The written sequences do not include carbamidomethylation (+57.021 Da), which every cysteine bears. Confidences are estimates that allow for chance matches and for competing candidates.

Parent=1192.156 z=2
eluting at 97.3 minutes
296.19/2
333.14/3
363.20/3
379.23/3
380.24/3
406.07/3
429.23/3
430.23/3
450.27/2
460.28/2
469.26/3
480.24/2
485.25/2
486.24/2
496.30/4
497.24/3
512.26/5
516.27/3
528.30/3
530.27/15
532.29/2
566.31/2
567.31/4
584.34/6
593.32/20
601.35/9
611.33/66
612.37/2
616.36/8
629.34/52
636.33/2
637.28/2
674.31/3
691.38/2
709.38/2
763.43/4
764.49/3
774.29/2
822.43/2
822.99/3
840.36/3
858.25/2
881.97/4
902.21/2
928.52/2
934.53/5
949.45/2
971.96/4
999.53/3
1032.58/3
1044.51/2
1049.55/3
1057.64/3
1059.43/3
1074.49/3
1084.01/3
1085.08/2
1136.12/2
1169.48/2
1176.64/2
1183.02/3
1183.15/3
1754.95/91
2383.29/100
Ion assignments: 616.36 (y(5)), 763.43 (y(6)), 1176.64 (y(11)), 1754.95 (y(17)), 1085.08 (y(21)^2), 429.23 (b(4)), 530.27 (b(5)), 629.34 (b(6)), 296.19 (b(3)-H2O), 512.26 (b(5)-H2O), 611.33 (b(6)-H2O), 601.35 (a(6)), 1183.15 (precursor-H2O^2), 2383.29 (precursor), 379.23 (int PPLA), 450.27 (int PPLAA)
Assignment: LTVDTVPPLAAEGSVAVFNILEK (uncertain)

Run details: The sample material stems from Bos taurus. The enzyme used for digestion was trypsin. Source instrument: timsTOF.